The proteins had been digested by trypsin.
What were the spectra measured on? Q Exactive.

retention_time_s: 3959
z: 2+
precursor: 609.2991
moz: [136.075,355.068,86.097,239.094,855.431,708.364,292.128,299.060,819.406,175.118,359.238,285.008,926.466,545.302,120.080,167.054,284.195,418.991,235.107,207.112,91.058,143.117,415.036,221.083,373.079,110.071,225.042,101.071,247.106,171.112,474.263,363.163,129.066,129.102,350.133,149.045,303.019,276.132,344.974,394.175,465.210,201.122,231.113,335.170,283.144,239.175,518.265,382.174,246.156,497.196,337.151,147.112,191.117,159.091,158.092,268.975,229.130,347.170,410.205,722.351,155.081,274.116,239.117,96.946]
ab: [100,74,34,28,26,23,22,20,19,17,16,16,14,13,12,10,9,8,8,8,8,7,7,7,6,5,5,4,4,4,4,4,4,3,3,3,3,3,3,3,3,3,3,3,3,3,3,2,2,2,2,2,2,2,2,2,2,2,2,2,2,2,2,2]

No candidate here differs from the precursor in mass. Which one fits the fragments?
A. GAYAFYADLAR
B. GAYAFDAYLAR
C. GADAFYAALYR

Option A. Compare the matched b and y ions: 11 for A, 9 for B and 2 for C.

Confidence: 99%
Fragment annotation: 86.097 imm L/I | 101.071 a2+ | 120.080 imm F | 129.066 b2+ | 136.075 imm Y | 158.092 y1-NH3+ | 175.118 y1+ | 207.112 int(AY-CO) | 229.130 y2-NH3+ | 235.107 int(AY) | 246.156 y2+ | 274.116 b3-H2O+ | 292.128 b3+ | 335.170 a4+ | 350.133 int(YAD) | 359.238 y3+ | 363.163 b4+ | 382.174 int(YAF) | 474.263 y4+ | 545.302 y5+ | 708.364 y6+ | 855.431 y7+ | 926.466 y8+